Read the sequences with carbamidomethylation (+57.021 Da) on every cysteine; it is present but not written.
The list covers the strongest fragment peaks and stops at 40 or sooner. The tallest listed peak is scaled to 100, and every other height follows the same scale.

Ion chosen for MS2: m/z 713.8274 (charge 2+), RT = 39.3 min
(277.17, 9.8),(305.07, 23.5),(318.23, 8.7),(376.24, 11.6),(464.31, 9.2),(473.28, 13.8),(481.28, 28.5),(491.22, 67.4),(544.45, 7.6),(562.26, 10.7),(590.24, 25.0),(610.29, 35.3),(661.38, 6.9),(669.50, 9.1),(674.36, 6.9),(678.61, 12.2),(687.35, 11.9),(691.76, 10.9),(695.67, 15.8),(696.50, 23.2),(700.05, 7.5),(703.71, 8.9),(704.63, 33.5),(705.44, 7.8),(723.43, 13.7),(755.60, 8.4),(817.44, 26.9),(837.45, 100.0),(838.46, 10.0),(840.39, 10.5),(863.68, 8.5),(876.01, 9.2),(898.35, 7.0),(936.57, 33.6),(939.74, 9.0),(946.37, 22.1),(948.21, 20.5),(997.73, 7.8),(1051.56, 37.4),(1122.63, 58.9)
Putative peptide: (+26.02)-YDADVNLEYNGK
Confidence: very likely
Precursor error: -0.7 ppm
Intensity explained: 75%
Protein: Phosphocarrier protein HPr (ptsH, P08877)
Protein positions: 29-40
Species: Bacillus subtilis
Fragment annotation:
y7	837.45
b4	491.22
y10	1122.63
y9	1051.56
y5	610.29
y8	936.57
parent-H2O^2+	704.63
y4	481.28
b7	817.44
b5	590.24
b2	305.07
b8	946.37
b4-H2O	473.28
y6	723.43
b6-NH3	687.35
b3	376.24
a5	562.26
y7 13C	838.46
a2	277.17
y4-NH3	464.31
y3	318.23

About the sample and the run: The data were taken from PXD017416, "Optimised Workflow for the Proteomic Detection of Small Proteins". Sample source (organism): Bacillus subtilis subsp. subtilis str. 168. Proteolysis: trypsin. MS/MS fragmentation: CID. Low-resolution MS/MS; allow 0.5 m/z on fragment masses.